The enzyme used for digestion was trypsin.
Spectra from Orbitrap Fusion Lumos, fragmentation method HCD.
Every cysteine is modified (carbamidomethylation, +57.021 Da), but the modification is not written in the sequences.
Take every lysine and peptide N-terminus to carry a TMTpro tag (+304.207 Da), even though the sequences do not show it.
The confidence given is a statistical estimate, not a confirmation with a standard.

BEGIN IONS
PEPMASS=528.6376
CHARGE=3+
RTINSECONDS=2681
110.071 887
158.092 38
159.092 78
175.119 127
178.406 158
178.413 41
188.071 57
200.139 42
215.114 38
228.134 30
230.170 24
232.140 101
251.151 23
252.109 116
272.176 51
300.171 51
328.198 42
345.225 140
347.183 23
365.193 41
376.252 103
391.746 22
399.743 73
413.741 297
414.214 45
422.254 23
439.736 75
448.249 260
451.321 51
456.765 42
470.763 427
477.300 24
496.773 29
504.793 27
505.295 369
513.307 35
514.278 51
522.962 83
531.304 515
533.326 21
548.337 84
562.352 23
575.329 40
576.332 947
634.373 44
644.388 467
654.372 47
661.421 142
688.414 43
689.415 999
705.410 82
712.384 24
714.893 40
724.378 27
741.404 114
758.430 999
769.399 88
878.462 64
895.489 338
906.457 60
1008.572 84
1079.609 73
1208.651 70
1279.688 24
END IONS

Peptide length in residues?
The peptide is 11 residues long.

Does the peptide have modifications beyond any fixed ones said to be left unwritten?
No, none.

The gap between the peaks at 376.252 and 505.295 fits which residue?
Spacing 129.043 -> glutamate (E), residue mass 129.043.

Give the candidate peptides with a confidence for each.
AEALHNIWLGR (prob. 0.99)

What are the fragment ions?
110.071 imm. H, 158.092 y1-NH3, 159.092 imm. W, 175.119 y1, 200.139 internal-NI-CO, 215.114 y2-NH3, 228.134 internal-NI, 232.140 y2, 251.151 internal-LH, 252.109 internal-HN, 272.176 internal-IW-CO, 300.171 internal-IW, 328.198 y3-NH3, 345.225 y3, 365.193 internal-LHN, 376.252 b1, 413.741 b5++, 414.214 internal-NIW, 439.736 y7-NH3++, 448.249 y7++, 470.763 b6++, 477.300 a2, 504.793 y8++, 505.295 b2, 514.278 y4-NH3, 522.962 p-NH3+++, 531.304 y4, 548.337 a3, 576.332 b3, 644.388 y5, 661.421 a4, 689.415 b4, 741.404 y6-NH3, 758.430 y6, 878.462 y7-NH3, 895.489 y7, 1008.572 y8, 1079.609 y9, 1208.651 y10

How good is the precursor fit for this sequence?
From the calculated m/z, 528.6374, an error of +0.3 ppm follows.

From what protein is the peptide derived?
UPF0415 protein C7orf25 (C7orf25, Q9BPX7), residues 124 to 134.

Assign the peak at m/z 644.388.
It is y5 at m/z 644.388: the last 5 residues (IWLGR), charge 1+.